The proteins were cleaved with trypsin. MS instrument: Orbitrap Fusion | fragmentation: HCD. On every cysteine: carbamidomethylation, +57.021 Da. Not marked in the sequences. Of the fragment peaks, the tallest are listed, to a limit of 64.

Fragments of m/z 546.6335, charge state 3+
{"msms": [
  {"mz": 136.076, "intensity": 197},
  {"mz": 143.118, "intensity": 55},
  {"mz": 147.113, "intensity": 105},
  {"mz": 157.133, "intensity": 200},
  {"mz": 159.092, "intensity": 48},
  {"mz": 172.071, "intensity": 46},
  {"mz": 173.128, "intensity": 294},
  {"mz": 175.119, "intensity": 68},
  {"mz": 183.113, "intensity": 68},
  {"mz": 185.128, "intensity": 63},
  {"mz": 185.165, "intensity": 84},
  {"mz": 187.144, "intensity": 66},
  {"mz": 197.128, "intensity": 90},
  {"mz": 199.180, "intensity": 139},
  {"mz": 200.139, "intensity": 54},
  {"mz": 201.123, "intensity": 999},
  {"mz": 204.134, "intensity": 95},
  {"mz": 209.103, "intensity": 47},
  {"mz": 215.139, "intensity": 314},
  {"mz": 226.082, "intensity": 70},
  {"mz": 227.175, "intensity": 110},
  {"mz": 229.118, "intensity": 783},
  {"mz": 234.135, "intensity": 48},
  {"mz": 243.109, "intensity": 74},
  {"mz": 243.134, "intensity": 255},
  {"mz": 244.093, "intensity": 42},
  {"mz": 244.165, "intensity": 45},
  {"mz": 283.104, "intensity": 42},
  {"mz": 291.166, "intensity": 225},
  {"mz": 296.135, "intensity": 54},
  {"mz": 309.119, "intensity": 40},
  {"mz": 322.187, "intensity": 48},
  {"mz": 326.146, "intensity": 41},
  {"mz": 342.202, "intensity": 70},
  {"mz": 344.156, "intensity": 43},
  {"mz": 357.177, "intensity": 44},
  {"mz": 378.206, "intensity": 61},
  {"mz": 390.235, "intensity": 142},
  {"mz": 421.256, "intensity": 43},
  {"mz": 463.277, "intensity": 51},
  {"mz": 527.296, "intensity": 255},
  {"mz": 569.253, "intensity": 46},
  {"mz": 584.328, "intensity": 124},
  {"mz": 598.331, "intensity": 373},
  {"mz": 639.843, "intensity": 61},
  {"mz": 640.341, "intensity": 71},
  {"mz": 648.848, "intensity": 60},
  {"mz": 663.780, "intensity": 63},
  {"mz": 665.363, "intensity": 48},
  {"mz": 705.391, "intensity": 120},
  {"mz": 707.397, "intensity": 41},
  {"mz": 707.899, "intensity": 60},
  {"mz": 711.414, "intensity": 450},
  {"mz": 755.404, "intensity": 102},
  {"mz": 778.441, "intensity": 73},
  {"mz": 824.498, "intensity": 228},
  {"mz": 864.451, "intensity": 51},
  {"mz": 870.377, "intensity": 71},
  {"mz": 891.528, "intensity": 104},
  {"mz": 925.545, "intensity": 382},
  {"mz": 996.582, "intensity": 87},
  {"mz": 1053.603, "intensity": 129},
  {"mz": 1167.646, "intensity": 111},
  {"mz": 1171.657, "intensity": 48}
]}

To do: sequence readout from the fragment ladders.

The precursor ion (m/z 546.6335, charge 3+) has a neutral mass of 1636.879 Da.

y series, read from the C-terminus, beginning at water plus a proton (19.018):
y1 147.113: +128.095 = K
y2 204.134: +57.021 = G
y3 291.166: +87.032 = S
y4 390.235: +99.069 = V
y5 527.296: +137.061 = H
y6 598.331: +71.035 = A
y7 711.414: +113.083 = L/I
y8 824.498: +113.084 = L/I
y9 925.545: +101.047 = T
y10 996.582: +71.037 = A
y11 1053.603: +57.021 = G
y12 1167.646: +114.043 = N
Spacing between the final y ion and MH+: 470.24 = a gap of unknown composition

In the b series, reading runs from the N-terminus and begins at a proton (1.007):
b2 229.118: +228.111 = maybe D + L/I, or E + V, or M + P; order not shown
b3 342.202: +113.084 = L/I

The complement of y 1167.646 lies 129.05 from b 342.202: E

That gives [228.111 Da]LENGATLLAHVSGK; these steps do not settle the rest. L is written for L/I.

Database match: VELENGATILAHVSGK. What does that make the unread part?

228.111 Da is VE, whose residues add up to 228.111.
The whole peptide comes to 1636.878 Da, against 1636.879 measured.

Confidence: firm
Fragment ions: 147.11 = y1, 157.13 = internal-LA-CO, 172.07 = internal-NG, 185.13 = internal-LA, 187.14 = internal-TI-CO, 197.13 = internal-TI-H2O, 199.18 = internal-IL-CO, 201.12 = a2, 204.13 = y2, 209.10 = internal-AH, 215.14 = internal-TI, 226.08 = internal-EN-H2O, 227.18 = internal-IL, 229.12 = b2, 243.11 = internal-NGA, 243.13 = internal-EL, 244.09 = internal-EN, 291.17 = y3, 322.19 = internal-LAH, 342.20 = b3, 344.16 = internal-NGAT, 357.18 = internal-LEN, 390.24 = y4, 421.26 = internal-LAHV, 463.28 = y9^2, 527.30 = y5, 584.33 = y12^2, 598.33 = y6, 639.84 = y13-H2O^2, 640.34 = y13-NH3^2, 648.85 = y13^2, 665.36 = b13-H2O^2, 705.39 = y14^2, 711.41 = y7, 824.50 = y8, 925.55 = y9, 996.58 = y10, 1053.60 = y11, 1167.65 = y12